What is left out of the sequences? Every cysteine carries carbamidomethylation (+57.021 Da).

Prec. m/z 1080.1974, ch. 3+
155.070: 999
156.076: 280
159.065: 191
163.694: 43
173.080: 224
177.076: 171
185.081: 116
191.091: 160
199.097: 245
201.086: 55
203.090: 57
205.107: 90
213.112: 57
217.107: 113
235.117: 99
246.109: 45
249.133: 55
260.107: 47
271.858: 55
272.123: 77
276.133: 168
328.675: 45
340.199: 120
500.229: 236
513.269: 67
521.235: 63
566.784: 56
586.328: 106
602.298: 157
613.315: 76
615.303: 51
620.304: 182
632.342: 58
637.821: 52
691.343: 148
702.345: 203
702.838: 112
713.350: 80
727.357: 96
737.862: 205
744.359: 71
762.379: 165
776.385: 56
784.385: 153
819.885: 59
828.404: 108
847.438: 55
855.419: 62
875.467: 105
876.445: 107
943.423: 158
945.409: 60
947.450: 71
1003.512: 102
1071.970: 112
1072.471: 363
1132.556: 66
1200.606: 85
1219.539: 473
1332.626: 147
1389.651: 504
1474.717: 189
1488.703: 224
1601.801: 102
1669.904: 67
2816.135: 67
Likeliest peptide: FQSSAVAALQEAAEAYLVGLFEDTNLCAIH [near certain, 99%]
PTMs: only the fixed ones
Elemental formula: C144H220N36O47S
Monoisotopic mass: 3237.5652 Da
Precursor mass error: +1.6 ppm
Explained intensity: 49%
Backbone bonds with an ion: 22 of 29
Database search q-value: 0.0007
Observed mass: 3237.570 Da
Residues whose order the peaks leave open: F1-Q2, S3-A5, A12-A15, A28-I29
Fragment matches: y1 at 156.08; internal EA at 201.09; internal SSA at 246.11; internal EAA at 272.12; b2 at 276.13; y3 at 340.20; y4 at 500.23; b5 at 521.24; b6-H2O at 602.30; y5 at 613.32; b6 at 620.30; b7 at 691.34; y6 at 727.36; b8-H2O at 744.36; b8 at 762.38; y7 at 828.40; b9 at 875.47; y8 at 943.42; b10 at 1003.51; y9 at 1072.47; b11 at 1132.56; y10 at 1219.54; y11 at 1332.63; y12 at 1389.65; b15 at 1474.72; y13 at 1488.70; y14 at 1601.80

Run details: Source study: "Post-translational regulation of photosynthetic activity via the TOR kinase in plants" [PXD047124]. The material is from Nicotiana benthamiana. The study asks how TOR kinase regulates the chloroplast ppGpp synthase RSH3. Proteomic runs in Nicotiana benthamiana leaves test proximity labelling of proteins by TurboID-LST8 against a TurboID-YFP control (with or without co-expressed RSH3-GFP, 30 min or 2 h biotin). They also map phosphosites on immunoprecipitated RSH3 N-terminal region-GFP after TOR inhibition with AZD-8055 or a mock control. Recorded for this sample: material: leaf; treatment: AZD-8055 (TOR inhibitor); dose: 10 µM. The digest was prepared with trypsin. Instrument used: Q Exactive. Fragmentation used: HCD.